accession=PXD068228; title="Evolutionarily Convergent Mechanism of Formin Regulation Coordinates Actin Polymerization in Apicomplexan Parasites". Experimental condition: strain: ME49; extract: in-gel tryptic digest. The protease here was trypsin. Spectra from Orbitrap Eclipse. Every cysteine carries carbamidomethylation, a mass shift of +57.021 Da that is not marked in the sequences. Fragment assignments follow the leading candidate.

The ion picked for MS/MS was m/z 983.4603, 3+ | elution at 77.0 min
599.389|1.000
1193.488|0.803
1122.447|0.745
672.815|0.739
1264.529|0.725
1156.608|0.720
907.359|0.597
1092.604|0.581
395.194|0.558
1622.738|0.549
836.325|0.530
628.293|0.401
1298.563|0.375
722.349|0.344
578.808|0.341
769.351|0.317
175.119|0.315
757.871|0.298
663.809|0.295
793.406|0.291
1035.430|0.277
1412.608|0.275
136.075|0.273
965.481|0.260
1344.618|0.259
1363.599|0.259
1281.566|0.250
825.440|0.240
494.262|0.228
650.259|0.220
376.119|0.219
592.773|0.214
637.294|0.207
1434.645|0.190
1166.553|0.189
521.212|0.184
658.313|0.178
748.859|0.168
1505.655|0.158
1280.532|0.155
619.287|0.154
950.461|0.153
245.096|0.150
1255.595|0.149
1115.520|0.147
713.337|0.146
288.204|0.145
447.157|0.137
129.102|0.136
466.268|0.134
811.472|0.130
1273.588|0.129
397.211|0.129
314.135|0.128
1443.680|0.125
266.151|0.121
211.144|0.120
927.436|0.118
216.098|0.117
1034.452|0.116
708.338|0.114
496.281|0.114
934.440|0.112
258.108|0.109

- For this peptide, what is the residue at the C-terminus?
  That is arginine (R).

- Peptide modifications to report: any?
  Modifications to report: none.

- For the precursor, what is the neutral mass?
  It comes to 2947.359 Da, via (m/z − 1.00728) × 3.

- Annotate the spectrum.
  175.119 = y1 | 521.212 = y4 | 650.259 = y5 | 836.325 = y7 | 907.359 = y8 | 1035.430 = y9 | 1122.447 = y10 | 1193.488 = y11 | 1264.529 = y12 | 1363.599 = y13 | 1434.645 = y14 | 1505.655 = y15 | 258.108 = b2 | 1115.520 = b10 | 1273.588 = b12 | 637.294 = b12^2 | 1344.618 = b13 | 672.815 = b13^2 | 1443.680 = b14 | 722.349 = b14^2 | 757.871 = b15^2 | 934.440 = b9-18 | 592.773 = b11-18^2 | 628.293 = b12-18^2 | 663.809 = b13-18^2 | 713.337 = b14-18^2 | 748.859 = b15-18^2 | 216.098 = internal SQ | 136.075 = immonium Y

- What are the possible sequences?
  EQAAQHSSLYSAAVAAVAASQAGEEGCER, 0.90

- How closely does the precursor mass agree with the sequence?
  The theoretical value, m/z 983.4528, yields a relative error of +7.6 ppm.